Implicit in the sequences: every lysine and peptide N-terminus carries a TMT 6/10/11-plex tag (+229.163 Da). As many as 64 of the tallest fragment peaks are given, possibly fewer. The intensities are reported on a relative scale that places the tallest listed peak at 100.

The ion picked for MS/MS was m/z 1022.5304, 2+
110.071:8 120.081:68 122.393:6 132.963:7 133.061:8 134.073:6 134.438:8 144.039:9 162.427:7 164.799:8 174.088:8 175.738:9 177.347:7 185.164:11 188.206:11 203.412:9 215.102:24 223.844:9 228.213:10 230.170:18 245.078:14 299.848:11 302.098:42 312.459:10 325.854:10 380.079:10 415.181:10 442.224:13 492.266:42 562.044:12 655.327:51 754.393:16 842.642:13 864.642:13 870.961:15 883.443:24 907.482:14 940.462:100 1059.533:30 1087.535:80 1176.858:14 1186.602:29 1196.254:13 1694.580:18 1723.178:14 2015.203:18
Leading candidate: FDYVEGFVIVDEGLVN
How sure: near certain
Formula: C93[13C]4H143N18[15N]O29; Precursor mass error: +2.9 ppm; Intensity explained: 63%; Backbone bonds with an ion: 8 of 15; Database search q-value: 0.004; Neutral mass: 2043.046 Da; Stretches of unproven order: F1-D2, I9-V15
Labelled peaks:
b6 940.462
b7 1087.535
immonium F 120.081
b3 655.327
b2 492.266
DEG internal 302.098
a7 1059.533
b8 1186.602
b5 883.443
y2-17 215.102
whole tag 230.170
b4 754.393
DE internal 245.078
DEGL internal 415.181
y1 133.061

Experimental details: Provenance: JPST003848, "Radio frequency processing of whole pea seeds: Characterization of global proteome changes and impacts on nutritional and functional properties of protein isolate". Species sampled: Lathyrus oleraceus subsp. oleraceus. Experimental condition: material: seed protein isolate. The digestion used trypsin. Run on Q Exactive, fragmented with HCD.